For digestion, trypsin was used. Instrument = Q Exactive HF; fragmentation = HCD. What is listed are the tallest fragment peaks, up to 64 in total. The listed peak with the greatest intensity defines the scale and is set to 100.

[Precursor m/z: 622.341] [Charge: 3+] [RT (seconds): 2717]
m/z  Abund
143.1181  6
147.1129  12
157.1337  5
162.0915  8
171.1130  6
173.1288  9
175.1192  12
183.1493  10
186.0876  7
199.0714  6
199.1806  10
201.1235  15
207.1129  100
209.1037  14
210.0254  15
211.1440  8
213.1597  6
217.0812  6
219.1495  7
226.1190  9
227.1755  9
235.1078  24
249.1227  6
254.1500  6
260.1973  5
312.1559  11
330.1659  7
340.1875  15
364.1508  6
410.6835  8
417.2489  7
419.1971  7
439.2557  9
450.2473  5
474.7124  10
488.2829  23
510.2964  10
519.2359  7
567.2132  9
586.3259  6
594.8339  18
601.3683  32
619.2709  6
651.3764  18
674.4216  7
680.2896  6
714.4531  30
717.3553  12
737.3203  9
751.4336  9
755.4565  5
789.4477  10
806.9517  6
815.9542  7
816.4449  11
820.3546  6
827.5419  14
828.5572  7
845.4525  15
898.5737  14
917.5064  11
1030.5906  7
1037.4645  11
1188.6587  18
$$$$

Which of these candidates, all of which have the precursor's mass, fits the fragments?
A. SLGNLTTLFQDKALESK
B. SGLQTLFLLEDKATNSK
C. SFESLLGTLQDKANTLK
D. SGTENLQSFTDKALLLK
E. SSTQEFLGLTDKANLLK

Best fit: C

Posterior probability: 0.99
Identified fragments:
mz,ion
147.11,y1
207.11,a2
235.11,b2
260.20,y2
312.16,internal-ESL-H2O
330.17,internal-ESL
364.15,b3
450.25,y8-H2O²⁺
586.33,y11-NH3²⁺
594.83,y11²⁺
651.38,y12²⁺
674.42,y6
751.43,y14²⁺
789.45,y7
806.95,y15-H2O²⁺
815.95,y15²⁺
917.51,y8
1030.59,y9
1188.66,y11